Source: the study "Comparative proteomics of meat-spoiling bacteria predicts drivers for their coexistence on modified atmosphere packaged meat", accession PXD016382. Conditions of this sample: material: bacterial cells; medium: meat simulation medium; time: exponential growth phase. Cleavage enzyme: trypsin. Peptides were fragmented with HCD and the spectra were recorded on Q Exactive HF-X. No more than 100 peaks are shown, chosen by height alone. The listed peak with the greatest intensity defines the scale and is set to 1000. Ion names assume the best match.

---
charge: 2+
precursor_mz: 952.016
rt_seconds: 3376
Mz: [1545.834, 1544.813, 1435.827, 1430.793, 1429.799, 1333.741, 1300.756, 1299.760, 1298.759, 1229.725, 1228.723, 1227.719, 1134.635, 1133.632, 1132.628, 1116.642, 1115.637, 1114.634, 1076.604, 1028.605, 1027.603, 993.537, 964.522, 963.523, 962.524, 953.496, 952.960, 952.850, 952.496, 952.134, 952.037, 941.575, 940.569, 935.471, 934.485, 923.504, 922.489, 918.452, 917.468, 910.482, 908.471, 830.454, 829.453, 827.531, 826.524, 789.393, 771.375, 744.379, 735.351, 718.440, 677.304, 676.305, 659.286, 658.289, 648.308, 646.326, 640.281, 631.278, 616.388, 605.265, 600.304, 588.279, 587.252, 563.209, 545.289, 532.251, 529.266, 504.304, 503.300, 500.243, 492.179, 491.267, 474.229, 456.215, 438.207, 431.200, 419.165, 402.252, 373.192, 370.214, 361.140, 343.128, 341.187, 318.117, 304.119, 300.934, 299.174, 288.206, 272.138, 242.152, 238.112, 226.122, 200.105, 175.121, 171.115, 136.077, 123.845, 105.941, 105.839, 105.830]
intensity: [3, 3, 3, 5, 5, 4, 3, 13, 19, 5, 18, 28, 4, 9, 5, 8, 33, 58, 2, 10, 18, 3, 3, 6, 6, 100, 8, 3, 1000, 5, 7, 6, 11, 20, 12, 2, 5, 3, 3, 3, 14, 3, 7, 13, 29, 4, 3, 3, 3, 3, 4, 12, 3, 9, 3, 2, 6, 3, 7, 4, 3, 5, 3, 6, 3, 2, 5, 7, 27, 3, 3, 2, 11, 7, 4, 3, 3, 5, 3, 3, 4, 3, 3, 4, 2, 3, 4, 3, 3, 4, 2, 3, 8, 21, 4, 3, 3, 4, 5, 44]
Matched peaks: y1 175.12 | y2 288.21 | y3 402.25 | y4 503.30 | y5 616.39 | y7 826.52 | y8 940.57 | y9 1027.60 | y10 1114.63 | y11 1227.72 | y12 1298.76 | y13 1429.80 | b2 171.12 | b5 474.23 | b6 605.27 | b7 676.31 | b8 789.39 | b4-H2O 341.19 | b5-H2O 456.22 | b6-H2O 587.25 | b7-H2O 658.29 | b8-H2O 771.38 | a7 648.31 | internal STD 304.12 | internal DMA 318.12 | internal GSTD 361.14 | internal TDMA 419.17 | internal DMAI 431.20 | y4 13C 504.30 | b7 13C 677.30 | y7 13C 827.53 | y8 13C 941.58 | y9 13C 1028.61 | y10 13C 1115.64 | y10 13C2 1116.64 | y11 13C 1228.72 | y11 13C2 1229.73 | y12 13C 1299.76 | y12 13C2 1300.76 | y13 13C 1430.79
Best match: LGSTDMAISSNPLITNLR (0.99)
Elemental formula: C80H139N23O28S
Theoretical neutral mass: 1901.9881 Da
Bonds covered: 13 of 17
Species: Leuconostoc gelidum
Likely interfering peptide: AQVAAESLGLGSVTMAGALR, charge 2, m/z 951.52; its peaks: b2 200.11 | b3 299.17 | b4 370.21 | y10 962.52 | y12 1132.63